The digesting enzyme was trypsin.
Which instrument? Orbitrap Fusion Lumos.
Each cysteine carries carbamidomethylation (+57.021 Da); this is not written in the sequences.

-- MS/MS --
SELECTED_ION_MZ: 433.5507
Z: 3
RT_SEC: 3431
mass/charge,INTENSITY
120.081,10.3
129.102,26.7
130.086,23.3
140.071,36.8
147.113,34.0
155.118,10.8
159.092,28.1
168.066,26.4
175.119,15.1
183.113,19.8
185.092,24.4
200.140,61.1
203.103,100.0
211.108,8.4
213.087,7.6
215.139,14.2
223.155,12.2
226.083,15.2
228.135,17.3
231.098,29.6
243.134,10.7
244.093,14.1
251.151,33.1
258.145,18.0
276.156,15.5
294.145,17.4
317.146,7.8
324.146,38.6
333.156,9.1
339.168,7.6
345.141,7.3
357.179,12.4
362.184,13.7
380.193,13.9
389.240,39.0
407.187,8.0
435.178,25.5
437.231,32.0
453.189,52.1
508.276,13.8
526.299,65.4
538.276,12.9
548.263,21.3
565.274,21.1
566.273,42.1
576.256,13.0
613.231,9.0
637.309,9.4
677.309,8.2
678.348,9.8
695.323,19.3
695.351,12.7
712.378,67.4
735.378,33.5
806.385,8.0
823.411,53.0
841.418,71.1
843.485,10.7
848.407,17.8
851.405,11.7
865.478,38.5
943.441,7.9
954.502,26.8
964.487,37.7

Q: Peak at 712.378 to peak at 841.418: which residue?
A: The interval measures 129.040 and matches glutamate (E), residue mass 129.043.

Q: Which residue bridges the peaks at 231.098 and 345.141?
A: For a gap of 114.043, the match is asparagine (N), with residue mass 114.043.

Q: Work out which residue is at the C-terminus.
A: Lysine, symbol K.

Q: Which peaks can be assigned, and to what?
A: 147.11 is y1+ +K | 276.16 is y2+ +E | 389.24 is y3+ +L | 526.30 is y4+ +H | 712.38 is y5+ +W | 841.42 is y6+ +E | 954.50 is y7+ +L | 231.10 is b2+ +TE | 345.14 is b3+ +N | 129.10 is y1-H2O+ | 130.09 is y1-NH3+ | 258.15 is y2-H2O+ | 695.35 is y5-NH3+ | 823.41 is y6-H2O+ | 213.09 is b2-H2O+ | 203.10 is a2+ | 317.15 is a3+ | 339.17 is internal-ENL-H2O | 357.18 is internal-ENL | 362.18 is internal-HLE-H2O | 380.19 is internal-HLE | 435.18 is internal-EWH-H2O | 437.23 is internal-WHL | 453.19 is internal-EWH | 566.27 is internal-LEWH | 159.09 is imm. W

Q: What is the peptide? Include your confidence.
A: TENLEWHLEK (prob. 99%)

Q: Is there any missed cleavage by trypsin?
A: Missed cleavages: none.

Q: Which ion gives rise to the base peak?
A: The peak at m/z 203.103 belongs to a2+, i.e. the first 2 residues (TE), charge 1+, minus CO.